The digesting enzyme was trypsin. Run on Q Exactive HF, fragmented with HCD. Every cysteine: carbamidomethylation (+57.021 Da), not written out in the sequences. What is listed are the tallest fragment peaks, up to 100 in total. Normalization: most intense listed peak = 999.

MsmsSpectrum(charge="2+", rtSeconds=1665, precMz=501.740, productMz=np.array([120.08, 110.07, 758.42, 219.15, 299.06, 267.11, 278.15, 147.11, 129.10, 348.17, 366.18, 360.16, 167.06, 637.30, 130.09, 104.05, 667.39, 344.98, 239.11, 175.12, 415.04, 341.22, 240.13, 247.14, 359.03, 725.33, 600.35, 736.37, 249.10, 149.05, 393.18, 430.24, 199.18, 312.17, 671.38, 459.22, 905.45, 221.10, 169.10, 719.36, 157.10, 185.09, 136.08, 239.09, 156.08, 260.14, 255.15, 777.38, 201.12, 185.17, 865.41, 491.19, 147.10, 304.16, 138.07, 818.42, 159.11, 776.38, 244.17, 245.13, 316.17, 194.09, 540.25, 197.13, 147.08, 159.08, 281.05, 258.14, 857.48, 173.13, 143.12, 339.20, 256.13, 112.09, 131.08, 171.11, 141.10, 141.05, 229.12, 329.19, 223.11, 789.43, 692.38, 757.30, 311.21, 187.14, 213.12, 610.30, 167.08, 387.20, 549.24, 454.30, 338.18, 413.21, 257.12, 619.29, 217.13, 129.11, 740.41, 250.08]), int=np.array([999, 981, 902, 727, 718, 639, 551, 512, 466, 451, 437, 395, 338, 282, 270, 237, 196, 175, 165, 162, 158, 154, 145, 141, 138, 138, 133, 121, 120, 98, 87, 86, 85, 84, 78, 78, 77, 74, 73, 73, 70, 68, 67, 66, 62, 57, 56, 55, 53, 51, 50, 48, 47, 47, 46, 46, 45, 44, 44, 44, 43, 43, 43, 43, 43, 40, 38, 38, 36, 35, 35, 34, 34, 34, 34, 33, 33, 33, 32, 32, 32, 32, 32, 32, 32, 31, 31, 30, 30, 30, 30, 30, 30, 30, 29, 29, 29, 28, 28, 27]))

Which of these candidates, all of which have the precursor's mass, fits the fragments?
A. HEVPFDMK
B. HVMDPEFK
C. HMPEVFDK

A, i.e. HEVPFDMK. b and y ions that find a matching peak: 11 for A, 2 for B and 2 for C.

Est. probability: 99%
Assigned peaks: imm M = 104.05, imm H = 110.07, imm F = 120.08, y1-H2O = 129.10, y1-NH3 = 130.09, y1 = 147.11, internal-VP = 197.13, internal-EV-CO = 201.12, internal-PF-CO = 217.13, internal-EV = 229.12, a2 = 239.11, internal-PF = 245.13, b2-H2O = 249.10, y2-H2O = 260.14, b2 = 267.11, y2 = 278.15, a3 = 338.18, b3-H2O = 348.17, internal-PFD = 360.16, b3 = 366.18, y3 = 393.18, internal-VPFD = 459.22, internal-PFDM = 491.19, y4 = 540.25, b5 = 610.30, y5-H2O = 619.29, y5 = 637.30, b6 = 725.33, y6 = 736.37, y7 = 865.41